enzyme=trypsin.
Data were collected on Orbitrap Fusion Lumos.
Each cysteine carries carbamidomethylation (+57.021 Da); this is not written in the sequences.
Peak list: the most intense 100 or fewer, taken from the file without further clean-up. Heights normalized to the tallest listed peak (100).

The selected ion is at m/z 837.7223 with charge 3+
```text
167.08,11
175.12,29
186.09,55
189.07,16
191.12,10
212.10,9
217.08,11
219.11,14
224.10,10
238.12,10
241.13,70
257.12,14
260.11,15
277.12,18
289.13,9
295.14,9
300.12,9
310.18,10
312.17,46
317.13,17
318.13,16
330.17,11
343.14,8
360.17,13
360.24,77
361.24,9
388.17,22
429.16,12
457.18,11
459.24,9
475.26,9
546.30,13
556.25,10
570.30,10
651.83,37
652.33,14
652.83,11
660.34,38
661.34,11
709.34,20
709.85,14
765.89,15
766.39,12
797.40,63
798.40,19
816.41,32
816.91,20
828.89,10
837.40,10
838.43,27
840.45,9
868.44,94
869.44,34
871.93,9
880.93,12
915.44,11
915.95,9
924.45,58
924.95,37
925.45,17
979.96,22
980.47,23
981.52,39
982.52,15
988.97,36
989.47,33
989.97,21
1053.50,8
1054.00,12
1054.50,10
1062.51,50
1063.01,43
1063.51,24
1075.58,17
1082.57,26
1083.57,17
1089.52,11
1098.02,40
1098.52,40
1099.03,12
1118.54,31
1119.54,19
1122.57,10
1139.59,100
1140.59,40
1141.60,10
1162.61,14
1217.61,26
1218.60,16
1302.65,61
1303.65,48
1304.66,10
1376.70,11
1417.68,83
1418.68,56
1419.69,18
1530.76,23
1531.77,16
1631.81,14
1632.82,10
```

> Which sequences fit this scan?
{"GAGMAFESETIDYGTIAHNADGKR": "99%"}

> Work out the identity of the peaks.
y1+ (175.12) | y3+ (360.24) | y4+ (475.26) | y5+ (546.30) | y6+ (660.34) | y7+ (797.40) | y8+ (868.44) | y9+ (981.52) | y10+ (1082.57) | y11+ (1139.59) | y11++ (570.30) | y12+ (1302.65) | y12++ (651.83) | y13+ (1417.68) | y13++ (709.34) | y14+ (1530.76) | y14++ (765.89) | y15+ (1631.81) | y15++ (816.41) | y16++ (880.93) | y17++ (924.45) | y18++ (988.97) | y19++ (1062.51) | y20++ (1098.02) | b3+ (186.09) | b4+ (317.13) | b5+ (388.17) | y11-NH3+ (1122.57) | y16-H2O++ (871.93) | y17-H2O++ (915.44) | y18-H2O++ (979.96) | y19-H2O++ (1053.50) | y20-NH3++ (1089.52) | a4+ (289.13) | a5+ (360.17) | internal GM (189.07) | internal AF-CO (191.12) | internal ES (217.08) | internal AF (219.11) | internal AGM (260.11) | internal FE (277.12) | internal SET-H2O (300.12) | internal SET (318.13) | internal TID (330.17) | y3+ 13C (361.24) | y12++ 13C (652.33) | y12++ 13C2 (652.83) | y6+ 13C (661.34) | y13++ 13C (709.85) | y14++ 13C (766.39) | y7+ 13C (798.40) | y15++ 13C (816.91) | y8+ 13C (869.44) | y17-H2O++ 13C (915.95) | y17++ 13C (924.95) | y17++ 13C2 (925.45) | y18-H2O++ 13C (980.47) | y9+ 13C (982.52) | y18++ 13C (989.47) | y18++ 13C2 (989.97) | y19-H2O++ 13C (1054.00) | y19-H2O++ 13C2 (1054.50) | y19++ 13C (1063.01) | y19++ 13C2 (1063.51) | y10+ 13C (1083.57) | y20++ 13C (1098.52) | y20++ 13C2 (1099.03) | y11+ 13C (1140.59) | y11+ 13C2 (1141.60) | y12+ 13C (1303.65) | y12+ 13C2 (1304.66) | y13+ 13C (1418.68) | y13+ 13C2 (1419.69) | y14+ 13C (1531.77) | y15+ 13C (1632.82)

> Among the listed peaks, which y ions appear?
y1, y3, y4, y5, y6, y7, y8, y9, y10, y11, y12, y13, y14, y15, y16, y17, y18, y19 and y20.

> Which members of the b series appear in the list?
b3, b4 and b5.

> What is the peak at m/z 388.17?
The peak at m/z 388.17 is assigned to b5+, which represents the first 5 residues (GAGMA), charge 1+.

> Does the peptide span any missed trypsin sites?
Yes; the enzyme missed 1, after K23.